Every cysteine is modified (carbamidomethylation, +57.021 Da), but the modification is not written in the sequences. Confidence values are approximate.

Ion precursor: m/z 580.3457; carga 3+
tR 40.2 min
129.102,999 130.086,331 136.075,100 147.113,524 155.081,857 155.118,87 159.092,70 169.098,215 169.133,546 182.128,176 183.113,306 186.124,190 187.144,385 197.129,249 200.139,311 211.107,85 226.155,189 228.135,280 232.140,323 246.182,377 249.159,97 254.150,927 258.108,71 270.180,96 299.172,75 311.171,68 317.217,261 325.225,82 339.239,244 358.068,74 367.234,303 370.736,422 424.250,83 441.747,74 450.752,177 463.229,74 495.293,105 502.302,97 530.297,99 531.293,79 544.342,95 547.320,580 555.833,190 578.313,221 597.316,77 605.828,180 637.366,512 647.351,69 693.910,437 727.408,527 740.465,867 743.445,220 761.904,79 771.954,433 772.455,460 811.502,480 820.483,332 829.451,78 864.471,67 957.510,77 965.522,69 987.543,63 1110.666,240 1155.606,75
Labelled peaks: 147.113: y1 +K, 246.182: y2 +V, 317.217: y3 +A, 544.342: y5 +NI, 740.465: y7 +PV, 370.736: y7 2+, 811.502: y8 +A, 1110.666: y12, 555.833: y12 2+, 637.366: y13 2+ +Y, 693.910: y14 2+ +L, 743.445: y15 2+ +V, 771.954: y16 2+ +G, 820.483: y17 2+ +P, 197.129: b2 +VP, 254.150: b3 +G, 129.102: y1-H2O, 130.086: y1-NH3, 547.320: y12-NH3 2+, 169.133: a2, 226.155: a3, 155.081: int(PG), 169.098: int(AP), 186.124: int(GK), 200.139: int(KA), 228.135: int(NI), 270.180: int(GVL), 299.172: int(NIA), 311.171: int(PVN), 367.234: int(PGVL), 495.293: int(PVNIA), 530.297: int(PGVLY), 136.075: immonium Y, 772.455: y16 2+ M+1
Top candidate: VPGVLYGGGKAPVNIAVK - 99%
Elemental formula: C81H135N21O21; Error: +0.6 ppm; Backbone bonds with an ion: 12 of 17; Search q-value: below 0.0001; Organism: Caulobacter vibrioides; Order not fixed by the main ion series: G7-K10, P12-V13, N14-I15

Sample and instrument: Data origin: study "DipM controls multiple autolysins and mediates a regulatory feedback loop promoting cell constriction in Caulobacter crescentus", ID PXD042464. The analysed material came from Caulobacter vibrioides. Formaldehyde-crosslinked cells grown in M2G with xylose were lysed (French press, Triton X-100), anti-FLAG magnetic bead pull-down, on-bead trypsin digestion, C18 cleanup, LC-MS/MS on Q Exactive Plus. Experimental condition: strain: NA1000 derivative; material: cells; extract: anti-FLAG co-immunoprecipitation after formaldehyde crosslinking. Protein cleavage by trypsin. The peptide ions were fragmented by HCD; the mass spectrometer was Q Exactive Plus.